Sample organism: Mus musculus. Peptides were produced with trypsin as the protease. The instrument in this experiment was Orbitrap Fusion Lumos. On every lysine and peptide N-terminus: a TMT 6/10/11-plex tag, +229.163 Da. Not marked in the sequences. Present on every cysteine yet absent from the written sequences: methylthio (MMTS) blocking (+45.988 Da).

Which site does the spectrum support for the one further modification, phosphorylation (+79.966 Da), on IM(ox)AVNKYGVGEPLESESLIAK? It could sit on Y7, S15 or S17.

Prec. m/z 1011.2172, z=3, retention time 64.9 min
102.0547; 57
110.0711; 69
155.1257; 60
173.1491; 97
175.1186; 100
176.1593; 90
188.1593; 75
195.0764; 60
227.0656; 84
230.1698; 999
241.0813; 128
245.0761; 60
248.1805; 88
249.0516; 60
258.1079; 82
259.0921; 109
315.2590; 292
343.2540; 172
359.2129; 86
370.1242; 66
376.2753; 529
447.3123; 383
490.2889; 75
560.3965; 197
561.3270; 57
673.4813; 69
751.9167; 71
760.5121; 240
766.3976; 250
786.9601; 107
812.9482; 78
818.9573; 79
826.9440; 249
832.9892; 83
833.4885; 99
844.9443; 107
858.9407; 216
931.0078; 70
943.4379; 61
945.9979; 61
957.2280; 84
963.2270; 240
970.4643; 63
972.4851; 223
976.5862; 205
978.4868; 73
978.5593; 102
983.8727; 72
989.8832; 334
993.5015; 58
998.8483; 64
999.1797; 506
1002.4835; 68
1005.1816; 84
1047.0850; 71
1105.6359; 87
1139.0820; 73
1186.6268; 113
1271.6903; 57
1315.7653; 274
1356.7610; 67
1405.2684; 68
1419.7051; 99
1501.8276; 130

The modified residue is Y7: IM(ox)AVNKY(ph)GVGEPLESESLIAK. When tested against b11++ at 858.9407, y7 at 976.5862 and y10 at 1315.7653, the placement at Y7 holds and the placement at S15 does not. Compatible with y5 at 760.5121, b11++ at 858.9407 and y10 at 1315.7653: Y7. Not compatible: S17.

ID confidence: 99%
Matched peaks: 102.05 (imm E); 230.17 (tag ion); 315.26 (a1); 343.25 (b1); 376.28 (y1); 447.31 (y2); 490.29 (b2); 560.40 (y3); 561.33 (b3); 673.48 (y4); 760.51 (y5); 858.94 (b11++); 976.59 (y7); 978.56 (p-H3PO4+++); 989.88 (p-CH4SO+++); 1105.64 (y8); 1186.63 (y17++); 1271.69 (y19++); 1315.77 (y10); 1501.83 (y12)